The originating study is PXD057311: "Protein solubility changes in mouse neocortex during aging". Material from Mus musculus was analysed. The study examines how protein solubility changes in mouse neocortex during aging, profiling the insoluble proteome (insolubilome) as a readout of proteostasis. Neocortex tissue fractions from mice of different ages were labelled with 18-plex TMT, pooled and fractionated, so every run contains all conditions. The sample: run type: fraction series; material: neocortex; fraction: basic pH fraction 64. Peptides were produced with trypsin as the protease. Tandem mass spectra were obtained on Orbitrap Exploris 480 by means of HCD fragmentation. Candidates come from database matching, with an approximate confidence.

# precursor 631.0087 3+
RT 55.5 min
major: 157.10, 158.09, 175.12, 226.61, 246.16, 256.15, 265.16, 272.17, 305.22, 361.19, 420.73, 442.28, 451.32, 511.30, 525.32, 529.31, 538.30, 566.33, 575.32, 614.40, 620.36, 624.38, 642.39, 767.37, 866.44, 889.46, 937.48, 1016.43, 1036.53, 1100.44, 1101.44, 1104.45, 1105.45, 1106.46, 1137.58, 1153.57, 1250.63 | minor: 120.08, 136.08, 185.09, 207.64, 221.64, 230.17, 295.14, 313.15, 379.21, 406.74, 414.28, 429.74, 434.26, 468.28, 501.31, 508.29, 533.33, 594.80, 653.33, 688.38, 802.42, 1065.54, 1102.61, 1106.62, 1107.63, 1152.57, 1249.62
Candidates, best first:
1) (tmtpro)-HSLPSQAVNDSYLR (very strong)
Modifications: a TMTpro tag on the N-terminus | Monoisotopic mass: 1889.9920 Da | Precursor error: +6.5 ppm | Matched intensity: 45% | Bond coverage: 11 of 13 | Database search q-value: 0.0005 | Protein match: Glutamate receptor ionotropic, NMDA 2A (Grin2a, P35436) | Organism: Mus musculus | Precursor neutral mass: 1890.004 Da | Residues the ladder does not order: S11-L13
Annotated peaks:
Y immonium 136.08
int(PS-CO) 157.10
y1-NH3 158.09
y1 175.12
int(PS) 185.09
b1²⁺ 221.64
b2-H2O²⁺ 256.15
b2²⁺ 265.16
int(PSQ-H2O) 295.14
tag ion 305.22
int(PSQ) 313.15
a1 414.28
b1 442.28
a2 501.31
b2-H2O 511.30
b2 529.31
y4 538.30
a3 614.40
b3-H2O 624.38
b3 642.39
y5 653.33
y6 767.37
y7 866.44
y8 937.48
y9 1065.54
b8-NH3 1107.63
y10 1152.57
y11 1249.62